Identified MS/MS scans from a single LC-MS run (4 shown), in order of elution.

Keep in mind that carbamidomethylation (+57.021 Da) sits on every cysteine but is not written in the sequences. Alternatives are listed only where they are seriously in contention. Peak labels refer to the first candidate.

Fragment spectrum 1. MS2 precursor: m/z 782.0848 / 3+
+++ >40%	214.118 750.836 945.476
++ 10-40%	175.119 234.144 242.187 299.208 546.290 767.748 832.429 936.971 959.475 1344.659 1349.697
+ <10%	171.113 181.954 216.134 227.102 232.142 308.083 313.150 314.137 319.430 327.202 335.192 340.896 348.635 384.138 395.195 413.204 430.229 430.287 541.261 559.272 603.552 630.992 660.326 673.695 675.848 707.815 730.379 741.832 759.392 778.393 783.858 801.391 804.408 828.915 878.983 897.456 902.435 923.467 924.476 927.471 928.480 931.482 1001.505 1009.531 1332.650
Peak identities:
y2 +SK: 234.144
y3 +T: 335.192
y5 +PN: 546.290
y6 +N: 660.326
y9 +PTT: 959.475
y12 +PHR: 1349.697
y15 2+ +SVQ: 832.429
y17 2+ +PE: 945.476
y18 2+ +K: 1009.531
b2 +(+43.01)-LG: 214.118
b3 +I: 327.202
y2-H2O: 216.134
y12-NH3: 1332.650
y13-H2O 2+: 730.379
y17-NH3 2+: 936.971
a3: 299.208
GI internal: 171.113
PE internal: 227.102
IK internal: 242.187
TNP internal: 313.150
PESV internal: 413.204
PESVQ internal: 541.261
Top candidate: (+43.01)-LGIKPESVQPHRPTTNPNTSK
Match confidence: confident

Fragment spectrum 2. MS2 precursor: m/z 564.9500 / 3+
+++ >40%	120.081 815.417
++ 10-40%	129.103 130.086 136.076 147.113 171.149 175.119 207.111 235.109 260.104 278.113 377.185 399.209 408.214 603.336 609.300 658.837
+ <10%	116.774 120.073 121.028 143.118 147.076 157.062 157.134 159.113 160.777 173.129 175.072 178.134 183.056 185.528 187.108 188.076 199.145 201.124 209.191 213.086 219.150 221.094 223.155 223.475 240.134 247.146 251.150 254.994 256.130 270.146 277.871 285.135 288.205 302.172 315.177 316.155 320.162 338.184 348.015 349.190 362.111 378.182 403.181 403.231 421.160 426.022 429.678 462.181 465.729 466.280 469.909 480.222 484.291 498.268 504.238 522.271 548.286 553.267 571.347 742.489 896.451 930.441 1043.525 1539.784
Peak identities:
y1 +R: 175.119
y2 +Y: 338.184
y3 +K: 466.280
y4 +H: 603.336
y4 2+: 302.172
y6 +PD: 815.417
y6 2+: 408.214
y7 +D: 930.441
y7 2+: 465.729
y8 +L: 1043.525
y8 2+: 522.271
y10 2+ +SS: 609.300
y11 2+ +V: 658.837
b2 +(+43.01)-SF: 278.113
b3 +V: 377.185
y6-H2O 2+: 399.209
b2-H2O: 260.104
a3: 349.190
SS-CO internal: 147.076
SS-H2O internal: 157.062
VS-CO internal: 159.113
VV-CO internal: 171.149
SL-CO internal: 173.129
SS internal: 175.072
VS internal: 187.108
VV internal: 199.145
SL internal: 201.124
DP internal: 213.086
FV-CO internal: 219.150
FV internal: 247.146
SSLD internal: 403.181
imm F: 120.081
imm Y: 136.076
Top candidate: (+43.01)-SFVVSSLDPDHKYR
Match confidence: confident

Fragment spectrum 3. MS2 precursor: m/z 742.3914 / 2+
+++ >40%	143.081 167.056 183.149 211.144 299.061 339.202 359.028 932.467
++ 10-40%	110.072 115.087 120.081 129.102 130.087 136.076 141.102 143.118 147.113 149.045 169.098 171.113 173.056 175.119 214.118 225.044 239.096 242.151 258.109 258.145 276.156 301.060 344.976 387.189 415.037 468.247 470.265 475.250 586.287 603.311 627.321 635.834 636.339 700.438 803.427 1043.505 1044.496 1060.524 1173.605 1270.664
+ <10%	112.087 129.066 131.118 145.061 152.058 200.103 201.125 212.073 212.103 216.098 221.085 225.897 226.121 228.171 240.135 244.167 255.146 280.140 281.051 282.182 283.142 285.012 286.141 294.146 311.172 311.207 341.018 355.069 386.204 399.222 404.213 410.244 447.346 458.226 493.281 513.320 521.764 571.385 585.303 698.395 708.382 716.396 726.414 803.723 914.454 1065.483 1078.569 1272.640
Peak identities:
y1 +K: 147.113
y2 +E: 276.156
y3 +Q: 404.213
y4 +A: 475.250
y5 +Q: 603.311
y6 +I: 716.396
y7 +S: 803.427
y8 +E: 932.467
y9 +Q: 1060.524
y10 +L: 1173.605
y11 +P: 1270.664
y11 2+: 635.834
b1 +(+43.01)-V: 143.081
b2 +A: 214.118
b3 +P: 311.172
y1-H2O: 129.102
y1-NH3: 130.087
y2-H2O: 258.145
y3-H2O: 386.204
y3-NH3: 387.189
y4-NH3: 458.226
y5-H2O: 585.303
y5-NH3: 586.287
y8-H2O: 914.454
y9-NH3: 1043.505
y9-H2O 2+: 521.764
y11-NH3 2+: 627.321
a1: 115.087
APL internal: 282.182
PLQ internal: 339.202
PLQE internal: 468.247
y11 2+ 13C: 636.339
Top candidate: (+43.01)-VAPLQESIQAQEK
Match confidence: confident

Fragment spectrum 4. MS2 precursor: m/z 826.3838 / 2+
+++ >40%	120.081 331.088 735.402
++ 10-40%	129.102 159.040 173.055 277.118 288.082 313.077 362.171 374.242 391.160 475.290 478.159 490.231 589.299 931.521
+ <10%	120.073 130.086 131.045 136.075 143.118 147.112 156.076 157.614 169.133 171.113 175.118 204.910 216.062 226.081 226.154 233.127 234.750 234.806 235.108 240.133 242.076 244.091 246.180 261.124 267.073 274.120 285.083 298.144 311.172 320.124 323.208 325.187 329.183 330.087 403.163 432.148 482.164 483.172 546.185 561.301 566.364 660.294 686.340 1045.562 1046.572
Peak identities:
y1 +K: 147.112
y2 +V: 246.180
y4 +GA: 374.242
y5 +T: 475.290
y7 +PY: 735.402
y9 +PV: 931.521
y10 +N: 1045.562
b1 +(+43.01)-D: 159.040
b2 +G: 216.062
b3 +D: 331.088
b4 +F: 478.159
y1-H2O: 129.102
y1-NH3: 130.086
b3-H2O: 313.077
a1: 131.045
AV-CO internal: 143.118
AV internal: 171.113
GD internal: 173.055
EN-H2O internal: 226.081
PY-CO internal: 233.127
EN internal: 244.091
PY internal: 261.124
FE internal: 277.118
NPV internal: 311.172
GDF internal: 320.124
TGAV internal: 329.183
PYT internal: 362.171
FEN internal: 391.160
PYTGA internal: 490.231
PYTGAV internal: 589.299
imm F: 120.081
imm Y: 136.075
y10 13C: 1046.572
Top candidate: (+43.01)-DGDFENPVPYTGAVK
Match confidence: confident

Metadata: This one is from Homo sapiens. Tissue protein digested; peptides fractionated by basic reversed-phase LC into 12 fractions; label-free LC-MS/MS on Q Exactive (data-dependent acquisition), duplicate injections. Recorded for this sample: material: lung tissue; clinical group: adjacent non-tumor lung; method: label-free LC-MS/MS, Q Exactive, basic reversed-phase fractionation; fraction: bRPLC fraction 06. Digestion protease: trypsin. MS2 fragmentation method: HCD.